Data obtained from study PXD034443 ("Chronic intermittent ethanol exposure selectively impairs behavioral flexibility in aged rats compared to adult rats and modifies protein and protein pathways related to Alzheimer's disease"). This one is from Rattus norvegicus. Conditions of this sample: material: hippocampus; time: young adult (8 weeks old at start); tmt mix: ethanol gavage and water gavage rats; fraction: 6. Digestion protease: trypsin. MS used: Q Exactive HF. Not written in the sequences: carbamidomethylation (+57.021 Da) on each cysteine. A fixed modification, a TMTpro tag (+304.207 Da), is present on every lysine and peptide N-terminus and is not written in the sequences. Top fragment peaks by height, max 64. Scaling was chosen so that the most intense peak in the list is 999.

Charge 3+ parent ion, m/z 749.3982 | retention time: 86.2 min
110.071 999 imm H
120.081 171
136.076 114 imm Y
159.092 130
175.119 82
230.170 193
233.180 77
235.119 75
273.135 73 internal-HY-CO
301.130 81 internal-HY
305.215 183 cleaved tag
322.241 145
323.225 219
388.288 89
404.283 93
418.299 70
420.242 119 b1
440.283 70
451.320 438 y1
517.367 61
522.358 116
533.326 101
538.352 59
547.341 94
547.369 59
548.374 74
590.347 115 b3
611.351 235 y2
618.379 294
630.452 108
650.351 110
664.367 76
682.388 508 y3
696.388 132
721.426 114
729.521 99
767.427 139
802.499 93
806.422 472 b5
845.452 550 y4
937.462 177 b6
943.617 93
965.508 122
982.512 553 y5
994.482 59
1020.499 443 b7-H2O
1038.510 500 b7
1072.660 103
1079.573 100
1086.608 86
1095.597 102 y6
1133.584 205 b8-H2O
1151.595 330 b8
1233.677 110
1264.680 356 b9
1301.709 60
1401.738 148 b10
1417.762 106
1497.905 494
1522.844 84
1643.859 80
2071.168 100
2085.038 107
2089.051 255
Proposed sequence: DGLTDMTLLHYACK
Confidence: 0.99
Molecular formula: C86[13C]14H162N20[15N]4O29S2; Calculated monoisotopic mass: 2245.1732 Da; Bonds covered: 11 of 13; Protein: Similar to CLIP-170-related protein (Predicted) (Clip3, A6J9W1); Residues: 114-127; Measured neutral mass: 2245.173 Da; Order taken from the database: G2-L3, T4-D5